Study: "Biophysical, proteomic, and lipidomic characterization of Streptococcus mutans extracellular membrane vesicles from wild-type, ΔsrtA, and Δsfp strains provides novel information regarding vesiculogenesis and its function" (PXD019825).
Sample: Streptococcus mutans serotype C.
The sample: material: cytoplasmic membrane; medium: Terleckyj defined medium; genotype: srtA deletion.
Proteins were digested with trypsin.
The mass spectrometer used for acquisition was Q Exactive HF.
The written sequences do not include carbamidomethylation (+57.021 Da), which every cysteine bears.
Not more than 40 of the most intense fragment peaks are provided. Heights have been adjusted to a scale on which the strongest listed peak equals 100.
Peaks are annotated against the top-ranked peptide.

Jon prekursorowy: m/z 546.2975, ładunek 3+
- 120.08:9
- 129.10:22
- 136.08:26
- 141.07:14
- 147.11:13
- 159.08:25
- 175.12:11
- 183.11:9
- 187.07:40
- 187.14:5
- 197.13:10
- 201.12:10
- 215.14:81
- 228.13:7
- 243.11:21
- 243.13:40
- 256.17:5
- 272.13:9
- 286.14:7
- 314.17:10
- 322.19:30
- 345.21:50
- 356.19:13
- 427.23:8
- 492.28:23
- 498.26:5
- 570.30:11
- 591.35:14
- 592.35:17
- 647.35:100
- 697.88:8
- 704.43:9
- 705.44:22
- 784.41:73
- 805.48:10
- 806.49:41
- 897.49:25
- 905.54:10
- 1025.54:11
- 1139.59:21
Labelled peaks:
m/z 120.08: imm F
m/z 175.12: y1
m/z 197.13: internal PV
m/z 215.14: a2
m/z 228.13: internal IN
m/z 243.11: internal NQ
m/z 243.13: b2
m/z 256.17: internal AAI
m/z 272.13: internal EAA
m/z 314.17: b3
m/z 322.19: y2
m/z 356.19: internal INQ
m/z 427.23: internal AINQ
m/z 570.30: y9++
m/z 647.35: y5
m/z 697.88: y12++
m/z 784.41: y6
m/z 897.49: y7
m/z 1025.54: y8
m/z 1139.59: y9
Best hit: LEAAINQIHPVEFR (high, 99%)
Calculated monoisotopic mass: 1635.8733 Da
Share of listed intensity explained: 57%
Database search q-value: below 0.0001
Source protein: Gamma-glutamyl phosphate reductase (proA, Q8DVM9)
Position in protein: 275-288
Taxon: Streptococcus mutans
Order not fixed by the main ion series: L1-E2, A4-I5, P10-E12
Likely also present: GEVTLVFPTK (2+, m/z 545.81): y1 147.11, b2 187.07, b3 286.14, y3 345.21, y4 492.28, y5 591.35, y6 704.43, y7 805.48